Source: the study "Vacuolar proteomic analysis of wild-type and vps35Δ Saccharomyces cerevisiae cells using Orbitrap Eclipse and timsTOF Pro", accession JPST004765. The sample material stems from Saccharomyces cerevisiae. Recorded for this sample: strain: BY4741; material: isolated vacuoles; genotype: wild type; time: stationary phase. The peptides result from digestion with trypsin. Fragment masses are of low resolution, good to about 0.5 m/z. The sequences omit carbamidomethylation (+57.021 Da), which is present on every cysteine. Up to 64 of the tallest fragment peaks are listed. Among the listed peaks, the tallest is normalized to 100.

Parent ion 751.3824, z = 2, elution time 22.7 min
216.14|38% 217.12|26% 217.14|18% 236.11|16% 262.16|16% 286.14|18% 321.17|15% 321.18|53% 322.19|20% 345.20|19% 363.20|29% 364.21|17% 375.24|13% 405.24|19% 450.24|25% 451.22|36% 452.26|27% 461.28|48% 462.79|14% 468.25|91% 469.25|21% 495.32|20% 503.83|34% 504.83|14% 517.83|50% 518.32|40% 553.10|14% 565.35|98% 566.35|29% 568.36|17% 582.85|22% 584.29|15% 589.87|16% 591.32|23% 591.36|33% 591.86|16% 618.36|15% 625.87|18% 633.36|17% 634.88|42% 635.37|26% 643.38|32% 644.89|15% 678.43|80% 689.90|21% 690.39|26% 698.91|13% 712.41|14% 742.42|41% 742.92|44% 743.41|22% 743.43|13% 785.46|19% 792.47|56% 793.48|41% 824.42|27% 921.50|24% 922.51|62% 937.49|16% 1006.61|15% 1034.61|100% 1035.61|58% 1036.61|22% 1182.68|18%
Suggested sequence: LHSNILNEIFSQS
How sure: confident
Formula: C66H104N18O22; Bond coverage: 9 of 12; Observed mass: 1500.750 Da; Cleavage: one end was not made by the enzyme; Order taken from the database: L1-N4
Assigned peaks:
216.14|38%[y2-18] 217.12|26%[none] 217.14|18%[none] 236.11|16%[none] 262.16|16%[none] 286.14|18%[none] 321.17|15%[none] 321.18|53%[y3] 322.19|20%[none] 345.20|19%[none] 363.20|29%[none] 364.21|17%[none] 375.24|13%[none] 405.24|19%[none] 450.24|25%[y4-18] 451.22|36%[y4-17] 452.26|27%[b4] 461.28|48%[b8^2] 462.79|14%[none] 468.25|91%[y4] 469.25|21%[y4 13C] 495.32|20%[none] 503.83|34%[none] 504.83|14%[none] 517.83|50%[b9^2] 518.32|40%[none] 553.10|14%[none] 565.35|98%[b5] 566.35|29%[b5 13C] 568.36|17%[none] 582.85|22%[none] 584.29|15%[none] 589.87|16%[none] 591.32|23%[none] 591.36|33%[b10^2] 591.86|16%[none] 618.36|15%[none] 625.87|18%[none] 633.36|17%[none] 634.88|42%[b11^2] 635.37|26%[none] 643.38|32%[none] 644.89|15%[none] 678.43|80%[b6] 689.90|21%[none] 690.39|26%[none] 698.91|13%[b12^2] 712.41|14%[none] 742.42|41%[precursor-18^2] 742.92|44%[none] 743.41|22%[none] 743.43|13%[none] 785.46|19%[none] 792.47|56%[b7] 793.48|41%[none] 824.42|27%[y7] 921.50|24%[b8] 922.51|62%[none] 937.49|16%[y8] 1006.61|15%[a9] 1034.61|100%[b9] 1035.61|58%[b9 13C] 1036.61|22%[none] 1182.68|18%[none]